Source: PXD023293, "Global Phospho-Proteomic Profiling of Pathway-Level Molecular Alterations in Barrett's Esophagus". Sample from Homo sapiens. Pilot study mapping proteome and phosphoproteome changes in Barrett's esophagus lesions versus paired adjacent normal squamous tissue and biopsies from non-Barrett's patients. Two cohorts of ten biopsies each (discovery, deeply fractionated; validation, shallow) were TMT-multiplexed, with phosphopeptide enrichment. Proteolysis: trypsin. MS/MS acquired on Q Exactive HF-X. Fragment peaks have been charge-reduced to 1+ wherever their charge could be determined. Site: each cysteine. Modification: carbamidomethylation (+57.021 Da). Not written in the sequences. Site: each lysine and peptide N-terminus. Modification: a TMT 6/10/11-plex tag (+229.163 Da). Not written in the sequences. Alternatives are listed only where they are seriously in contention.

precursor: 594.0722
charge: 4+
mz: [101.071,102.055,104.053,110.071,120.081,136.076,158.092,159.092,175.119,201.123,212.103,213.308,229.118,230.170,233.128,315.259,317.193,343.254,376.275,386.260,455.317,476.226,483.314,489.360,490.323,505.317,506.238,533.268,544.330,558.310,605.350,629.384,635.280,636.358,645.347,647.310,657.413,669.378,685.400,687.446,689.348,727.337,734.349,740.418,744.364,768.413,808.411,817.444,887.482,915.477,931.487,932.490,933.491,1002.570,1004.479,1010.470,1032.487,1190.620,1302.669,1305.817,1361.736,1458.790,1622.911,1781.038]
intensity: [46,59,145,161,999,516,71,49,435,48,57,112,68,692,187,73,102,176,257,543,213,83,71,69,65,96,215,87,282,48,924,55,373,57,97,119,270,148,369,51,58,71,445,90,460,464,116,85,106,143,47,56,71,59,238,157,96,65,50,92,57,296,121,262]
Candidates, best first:
1. LFDYFPKPYPNSEAAR - 0.99
Modifications: only the fixed ones; Formula: C107[13C]8H167N23[15N]2O29; Error: +1.1 ppm; Bonds covered: 12 of 15; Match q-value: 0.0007; Taxon: Homo sapiens; Precursor neutral mass: 2372.260 Da
Marked peaks: 102.055 immonium E, 120.081 immonium F, 136.076 immonium Y, 158.092 y_1-NH3, 175.119 y_1, 212.103 internal PN, 230.170 tag ion, 315.259 a_1, 317.193 y_3, 343.254 b_1, 455.317 internal PK, 490.323 b_2, 533.268 y_5, 605.350 b_3, 647.310 y_6, 685.400 b_7(2+), 727.337 y_7-NH3, 740.418 a_4, 744.364 y_7, 768.413 b_4, 887.482 a_5, 915.477 b_5, 1004.479 y_9, 1361.736 y_10, 1458.790 y_11